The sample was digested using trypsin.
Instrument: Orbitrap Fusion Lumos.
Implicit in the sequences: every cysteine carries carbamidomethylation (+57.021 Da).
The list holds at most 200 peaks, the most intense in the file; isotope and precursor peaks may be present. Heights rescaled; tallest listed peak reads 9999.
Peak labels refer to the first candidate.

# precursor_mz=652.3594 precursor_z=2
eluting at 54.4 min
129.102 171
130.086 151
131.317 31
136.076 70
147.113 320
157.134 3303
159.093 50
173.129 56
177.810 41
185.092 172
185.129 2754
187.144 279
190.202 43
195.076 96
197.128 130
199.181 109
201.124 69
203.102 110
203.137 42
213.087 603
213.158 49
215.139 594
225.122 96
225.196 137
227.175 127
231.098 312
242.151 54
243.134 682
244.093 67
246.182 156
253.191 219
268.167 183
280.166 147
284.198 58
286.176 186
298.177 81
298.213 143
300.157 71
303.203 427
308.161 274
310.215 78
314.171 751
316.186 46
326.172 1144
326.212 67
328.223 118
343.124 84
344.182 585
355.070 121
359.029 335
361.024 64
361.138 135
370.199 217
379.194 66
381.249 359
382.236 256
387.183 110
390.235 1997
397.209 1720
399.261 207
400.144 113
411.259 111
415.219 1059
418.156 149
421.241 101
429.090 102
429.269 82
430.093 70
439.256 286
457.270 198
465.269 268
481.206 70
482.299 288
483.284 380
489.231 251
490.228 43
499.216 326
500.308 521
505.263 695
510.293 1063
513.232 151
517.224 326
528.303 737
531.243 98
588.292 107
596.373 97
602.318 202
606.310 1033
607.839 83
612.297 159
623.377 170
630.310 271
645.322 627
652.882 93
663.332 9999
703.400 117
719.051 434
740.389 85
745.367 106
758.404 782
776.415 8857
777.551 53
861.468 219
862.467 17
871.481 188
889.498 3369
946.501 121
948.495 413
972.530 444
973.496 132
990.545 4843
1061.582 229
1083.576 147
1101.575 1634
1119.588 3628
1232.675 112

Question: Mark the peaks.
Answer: y1 147.113 | y2 246.182 | y3 303.203 | y4 390.235 | y5 505.263 | y6 606.310 | y7 663.332 | y8 776.415 | y9 889.498 | y10 990.545 | y11 1119.588 | y12 1232.675 | b2 185.129 | b3 314.171 | b4 415.219 | b5 528.303 | y1-H2O 129.102 | y1-NH3 130.086 | y7-H2O 645.322 | y8-H2O 758.404 | y9-H2O 871.481 | y10-H2O 972.530 | y11-H2O 1101.575 | y12-H2O++ 607.839 | b4-H2O 397.209 | b5-H2O 510.293 | b6-H2O 623.377 | a2 157.134 | a3 286.176 | a5 500.308 | int(TL-CO) 187.144 | int(TL-H2O) 197.128 | int(LL-CO) 199.181 | int(ET-CO) 203.102 | int(ET-H2O) 213.087 | int(TL) 215.139 | int(LE-H2O) 225.122 | int(LL) 227.175 | int(ET) 231.098 | int(LE) 243.134 | int(LLG) 284.198 | int(TLL-H2O) 310.215 | int(LET-H2O) 326.172 | int(TLL) 328.223 | int(LET) 344.182 | int(GTDS) 361.138 | int(LETL) 457.270

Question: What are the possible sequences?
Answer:
1. ALETLLGTDSGVK | 0.99